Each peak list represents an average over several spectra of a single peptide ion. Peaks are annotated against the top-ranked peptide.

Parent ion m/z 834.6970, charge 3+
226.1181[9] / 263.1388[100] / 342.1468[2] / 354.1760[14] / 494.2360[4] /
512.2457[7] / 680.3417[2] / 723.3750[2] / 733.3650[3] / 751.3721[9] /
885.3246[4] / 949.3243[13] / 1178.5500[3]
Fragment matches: 226.1181 -> b2 | 263.1388 -> y2 | 342.1468 -> PPM[Oxidation] internal | 354.1760 -> b3 | 494.2360 -> b5-H2O | 512.2457 -> b5 | 680.3417 -> b7 | 723.3750 -> a8 | 733.3650 -> b8-H2O | 751.3721 -> b8 | 1178.5500 -> b12
Proposed peptide: PQQSAPAAPSNEPPM[Oxidation]DFDDDIPF
Assignment confidence: strong
Mods: oxidation on M15 | Theoretical neutral mass: 2501.0693 Da | Explained intensity: 90% | Source protein: Single-stranded DNA-binding protein (ssb, P0AGE0) | Order not fixed by the main ion series: P1-Q2, S4-A5, P6-A7, P9-E12, P13-I21, P22-F23

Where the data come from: The sample was sourced from Escherichia coli. Fragmentation: HCD.